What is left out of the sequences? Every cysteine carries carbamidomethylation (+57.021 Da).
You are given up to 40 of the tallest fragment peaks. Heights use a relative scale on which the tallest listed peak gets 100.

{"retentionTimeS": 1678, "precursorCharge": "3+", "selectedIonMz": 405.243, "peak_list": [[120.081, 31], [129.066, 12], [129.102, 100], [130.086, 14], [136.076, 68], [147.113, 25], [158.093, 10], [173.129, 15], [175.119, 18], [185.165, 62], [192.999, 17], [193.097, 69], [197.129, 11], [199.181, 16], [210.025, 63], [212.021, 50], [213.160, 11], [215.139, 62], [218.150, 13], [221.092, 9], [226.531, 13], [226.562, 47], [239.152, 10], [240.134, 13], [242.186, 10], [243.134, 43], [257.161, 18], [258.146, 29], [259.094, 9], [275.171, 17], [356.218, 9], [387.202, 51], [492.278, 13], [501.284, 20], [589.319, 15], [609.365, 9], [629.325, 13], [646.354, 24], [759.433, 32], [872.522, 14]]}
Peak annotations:
129.10  y1-H2O+
130.09  y1-NH3+
147.11  y1+
185.17  a2+
213.16  b2+
257.16  y2-H2O+
258.15  y2-NH3+
275.17  y2+
356.22  int IEI
492.28  y8-H2O++
501.28  y8++
629.33  y5-NH3+
646.35  y5+
759.43  y6+
872.52  y7+
Rank 1: VIEIIQKDQK - confident
Modifications: none
Chemical formula: C54H96N14O17
Share of listed intensity explained: 37%
Residues whose order the peaks leave open: V1-I2, Q6-D8

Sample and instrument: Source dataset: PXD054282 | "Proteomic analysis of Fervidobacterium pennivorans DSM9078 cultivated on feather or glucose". Taxon: Fervidobacterium pennivorans DSM 9078. Recorded for this sample: strain: DSM 9078; genome: CP003260. Proteolysis: trypsin. Spectra from Orbitrap Exploris 480.